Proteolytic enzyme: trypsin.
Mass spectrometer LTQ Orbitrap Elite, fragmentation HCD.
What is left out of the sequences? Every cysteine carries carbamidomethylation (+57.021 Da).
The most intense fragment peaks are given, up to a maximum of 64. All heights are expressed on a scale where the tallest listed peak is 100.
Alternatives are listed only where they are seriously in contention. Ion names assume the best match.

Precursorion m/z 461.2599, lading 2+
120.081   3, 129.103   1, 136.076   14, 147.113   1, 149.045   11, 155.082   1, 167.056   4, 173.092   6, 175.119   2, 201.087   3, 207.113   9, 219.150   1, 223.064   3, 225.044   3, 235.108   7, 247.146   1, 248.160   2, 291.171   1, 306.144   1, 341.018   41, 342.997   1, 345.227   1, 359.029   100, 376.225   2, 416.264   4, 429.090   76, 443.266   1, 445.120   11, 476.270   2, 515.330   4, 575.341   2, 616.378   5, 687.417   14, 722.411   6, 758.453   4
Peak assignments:
y1	175.119
y3	345.227
y4	416.264
y5	515.330
y6	616.378
y7	687.417
y8	758.453
b2	235.108
b3	306.144
a2	207.113
Imm-Y	136.076
Shortlist:
  YAATVAGLR (99%)
Modified residues: none; Precursor error: -2.9 ppm; Bonds covered: 7 of 8; Order not shown by the fragments: G7-L8